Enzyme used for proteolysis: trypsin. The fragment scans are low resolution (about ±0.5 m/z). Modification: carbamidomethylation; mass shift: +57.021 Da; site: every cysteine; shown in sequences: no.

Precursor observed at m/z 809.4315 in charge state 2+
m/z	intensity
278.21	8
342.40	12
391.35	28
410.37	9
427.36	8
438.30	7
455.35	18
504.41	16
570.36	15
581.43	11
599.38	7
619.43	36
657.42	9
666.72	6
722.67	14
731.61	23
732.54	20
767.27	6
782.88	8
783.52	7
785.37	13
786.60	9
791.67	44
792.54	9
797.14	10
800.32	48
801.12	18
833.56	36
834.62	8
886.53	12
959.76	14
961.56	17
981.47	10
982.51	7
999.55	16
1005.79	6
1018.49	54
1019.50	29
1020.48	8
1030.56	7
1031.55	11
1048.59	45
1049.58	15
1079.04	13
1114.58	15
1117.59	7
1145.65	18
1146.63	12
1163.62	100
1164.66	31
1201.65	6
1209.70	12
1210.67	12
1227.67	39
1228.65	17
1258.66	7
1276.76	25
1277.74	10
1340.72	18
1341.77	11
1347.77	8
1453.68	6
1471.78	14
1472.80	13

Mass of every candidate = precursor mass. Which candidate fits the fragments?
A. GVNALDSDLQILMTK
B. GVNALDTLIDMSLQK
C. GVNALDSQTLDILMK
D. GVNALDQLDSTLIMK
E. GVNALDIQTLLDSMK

Choice C, GVNALDSQTLDILMK.

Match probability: 0.99
Peak labels: 278.21 is y2 | 391.35 is y3 | 427.36 is a5 | 438.30 is b5-NH3 | 455.35 is b5 | 504.41 is y4 | 570.36 is b6 | 619.43 is y5 | 657.42 is b7 | 731.61 is y13(2+) | 732.54 is y6 | 785.37 is b8 | 800.32 is p-H2O(2+) | 833.56 is y7 | 834.62 is y7+i | 886.53 is b9 | 961.56 is y8 | 981.47 is b10-H2O | 999.55 is b10 | 1030.56 is y9-H2O | 1048.59 is y9 | 1049.58 is y9+i | 1114.58 is b11 | 1145.65 is y10-H2O | 1163.62 is y10 | 1164.66 is y10+i | 1209.70 is b12-H2O | 1210.67 is b12-NH3 | 1227.67 is b12 | 1228.65 is b12+i | 1258.66 is y11-H2O | 1276.76 is y11 | 1277.74 is y11+i | 1340.72 is b13 | 1341.77 is b13+i | 1347.77 is y12 | 1453.68 is b14-H2O | 1471.78 is b14 | 1472.80 is b14+i